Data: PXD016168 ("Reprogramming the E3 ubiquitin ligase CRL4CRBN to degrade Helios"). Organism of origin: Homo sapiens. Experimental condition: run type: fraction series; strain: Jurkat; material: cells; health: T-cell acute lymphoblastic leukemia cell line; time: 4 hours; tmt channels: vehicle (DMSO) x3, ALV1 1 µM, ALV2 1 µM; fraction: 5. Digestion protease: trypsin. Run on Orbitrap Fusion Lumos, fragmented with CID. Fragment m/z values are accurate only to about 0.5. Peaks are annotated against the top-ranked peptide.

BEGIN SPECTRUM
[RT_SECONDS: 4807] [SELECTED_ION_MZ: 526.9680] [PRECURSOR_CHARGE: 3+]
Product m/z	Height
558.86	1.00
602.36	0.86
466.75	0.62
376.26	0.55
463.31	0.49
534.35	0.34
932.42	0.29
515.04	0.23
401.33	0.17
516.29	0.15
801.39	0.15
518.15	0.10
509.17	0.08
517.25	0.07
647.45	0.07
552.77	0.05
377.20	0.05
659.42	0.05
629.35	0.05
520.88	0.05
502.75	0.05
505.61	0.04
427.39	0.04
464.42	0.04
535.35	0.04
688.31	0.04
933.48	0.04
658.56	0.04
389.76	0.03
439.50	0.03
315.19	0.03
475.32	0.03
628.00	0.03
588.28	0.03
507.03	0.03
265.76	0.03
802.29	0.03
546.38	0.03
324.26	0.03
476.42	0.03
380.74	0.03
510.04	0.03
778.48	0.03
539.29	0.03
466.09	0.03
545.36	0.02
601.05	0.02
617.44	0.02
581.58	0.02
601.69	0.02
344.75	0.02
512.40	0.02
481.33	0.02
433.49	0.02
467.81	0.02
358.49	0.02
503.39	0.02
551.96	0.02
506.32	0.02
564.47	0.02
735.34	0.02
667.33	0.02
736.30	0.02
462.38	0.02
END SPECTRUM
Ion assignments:
376.26	y1
463.31	y2
534.35	y3
647.45	y4
778.48	y5
389.76	y5 2+
516.29	b3
688.31	b5
801.39	b6
401.33	b6 2+
932.42	b7
466.75	b7 2+
558.86	b9 2+
602.36	b10 2+
377.20	y1 iso1
464.42	y2 iso1
535.35	y3 iso1
802.29	b6 iso1
933.48	b7 iso1
Likeliest peptide: [TMT6plex]-DGNTALMIASK[TMT6plex] (99%)
PTMs: a TMT 6/10/11-plex tag on the N-terminus and a TMT 6/10/11-plex tag on K11; Chemical formula: C62[13C]8H121N15[15N]2O21S; Calculated monoisotopic mass: 1577.8853 Da; Precursor mass error: -2.0 ppm; Matched intensity: 75%; Bonds covered: 7 of 10; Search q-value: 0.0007; Residues the ladder does not order: D1-N3, T4-A5